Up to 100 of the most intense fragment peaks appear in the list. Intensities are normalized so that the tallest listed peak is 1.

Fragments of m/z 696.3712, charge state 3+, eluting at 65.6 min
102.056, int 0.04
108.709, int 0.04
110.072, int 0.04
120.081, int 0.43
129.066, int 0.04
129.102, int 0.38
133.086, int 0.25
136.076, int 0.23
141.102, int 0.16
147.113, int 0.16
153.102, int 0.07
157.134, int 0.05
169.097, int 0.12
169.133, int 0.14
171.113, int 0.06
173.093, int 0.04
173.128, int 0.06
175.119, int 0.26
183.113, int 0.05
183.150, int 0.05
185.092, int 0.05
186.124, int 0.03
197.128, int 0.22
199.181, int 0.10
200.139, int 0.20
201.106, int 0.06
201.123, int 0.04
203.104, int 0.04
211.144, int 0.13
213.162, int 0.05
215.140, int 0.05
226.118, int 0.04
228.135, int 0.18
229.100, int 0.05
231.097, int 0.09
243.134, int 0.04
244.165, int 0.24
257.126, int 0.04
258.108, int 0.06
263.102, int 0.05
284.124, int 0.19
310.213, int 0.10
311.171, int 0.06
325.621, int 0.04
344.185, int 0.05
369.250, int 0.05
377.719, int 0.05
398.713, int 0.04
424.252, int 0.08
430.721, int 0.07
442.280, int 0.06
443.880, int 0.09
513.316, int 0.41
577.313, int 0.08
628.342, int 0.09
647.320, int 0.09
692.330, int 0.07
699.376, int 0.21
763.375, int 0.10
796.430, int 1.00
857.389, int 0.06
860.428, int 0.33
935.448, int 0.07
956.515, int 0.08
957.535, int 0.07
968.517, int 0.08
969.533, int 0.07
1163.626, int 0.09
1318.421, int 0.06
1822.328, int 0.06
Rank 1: LPVLNFSAGGVATPADAALM(+15.99)R 90%
Modifications: oxidation on M20 | Chemical formula: C92H151N25O28S | Calculated monoisotopic mass: 2086.0881 Da | Error: +1.8 ppm | Cleavages seen: 8 of 20 | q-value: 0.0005 | Order not fixed by the main ion series: L1-P2, L4-G10, V11-T13, A17-M20
Peak labels:
y1 175.12
y5 577.31
y6 692.33
y7 763.38
y8 860.43
y8++ 430.72
b2 211.14
b3 310.21
b10 956.52
y4-CH4SO 442.28
y5-CH4SO 513.32
y6-CH4SO 628.34
y7-CH4SO 699.38
y8-CH4SO 796.43
y10-CH4SO 968.52
a2 183.15
internal GVA 228.14
internal ADA 258.11
internal PAD 284.12
internal PVLN 424.25
Imm-F 120.08

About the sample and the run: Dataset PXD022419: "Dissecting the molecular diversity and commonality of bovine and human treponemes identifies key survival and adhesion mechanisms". Experimental condition: material: cell pellet. Peptides were produced with trypsin as the protease. Spectra were acquired on Q Exactive.